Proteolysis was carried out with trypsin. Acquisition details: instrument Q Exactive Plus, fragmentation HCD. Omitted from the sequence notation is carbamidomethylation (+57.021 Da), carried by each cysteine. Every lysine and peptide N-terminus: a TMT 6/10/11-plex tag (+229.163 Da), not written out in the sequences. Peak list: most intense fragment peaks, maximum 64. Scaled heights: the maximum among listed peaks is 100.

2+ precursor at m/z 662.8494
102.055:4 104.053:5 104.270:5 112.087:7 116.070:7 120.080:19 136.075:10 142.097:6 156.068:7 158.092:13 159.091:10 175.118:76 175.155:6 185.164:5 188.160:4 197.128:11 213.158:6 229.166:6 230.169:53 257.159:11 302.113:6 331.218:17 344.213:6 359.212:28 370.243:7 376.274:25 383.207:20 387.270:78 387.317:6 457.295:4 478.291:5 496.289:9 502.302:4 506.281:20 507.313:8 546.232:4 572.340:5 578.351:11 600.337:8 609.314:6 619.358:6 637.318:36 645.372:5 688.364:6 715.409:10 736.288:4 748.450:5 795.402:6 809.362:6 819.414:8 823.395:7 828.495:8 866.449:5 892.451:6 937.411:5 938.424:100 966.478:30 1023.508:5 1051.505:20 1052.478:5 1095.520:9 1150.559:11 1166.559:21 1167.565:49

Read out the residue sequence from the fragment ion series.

Given a precursor m/z of 662.8494 and a charge of 2+, the neutral mass equals 1323.684 Da.

From the C-terminus, the y series, with water plus one proton (19.018) as its origin:
y1 175.118: +156.100 = R
y3 387.270: +212.152 = a mass that would fit L/I + V
y4 502.302: +115.032 = D
y6 819.414: +317.112 = a mass that would fit M + W
y7 966.478: +147.064 = F
From the last y ion to the intact peptide (MH+): 358.21 = E with the terminal +229.16

Start at 1.007 (a proton) and follow the b series from the N-terminus:
b1 359.212: +358.205 = E with the terminal +229.16
b2 506.281: +147.069 = F
b3 637.318: +131.037 = M
b4 823.395: +186.077 = W
b5 938.424: +115.029 = D
b6 1051.505: +113.081 = L/I
b7 1150.559: +99.054 = V
From: last b ion; to: whole peptide (MH+ - H2O); difference: 156.12 = R

The assignment is EFMWDLVR, and calculation gives its mass as 1323.685 Da. The steps do not tell L from I, so the letters chosen there are not shown by the ladders.

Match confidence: 99%
Peak identities: Imm-E = 102.055 | Imm-M = 104.053 | Imm-R-NH3 = 112.087 | Imm-F = 120.080 | y1-NH3 = 158.092 | Imm-W = 159.091 | y1 = 175.118 | int. LV-CO = 185.164 | int. LV = 213.158 | whole tag = 230.169 | y2-NH3 = 257.159 | int. WD = 302.113 | a1 = 331.218 | b1 = 359.212 | y3-NH3 = 370.243 | y3 = 387.270 | a2 = 478.291 | y4 = 502.302 | b2 = 506.281 | int. MWDL = 546.232 | b3 = 637.318 | a4 = 795.402 | y6 = 819.414 | b4 = 823.395 | b5 = 938.424 | y7 = 966.478 | a6 = 1023.508 | b6 = 1051.505 | b7 = 1150.559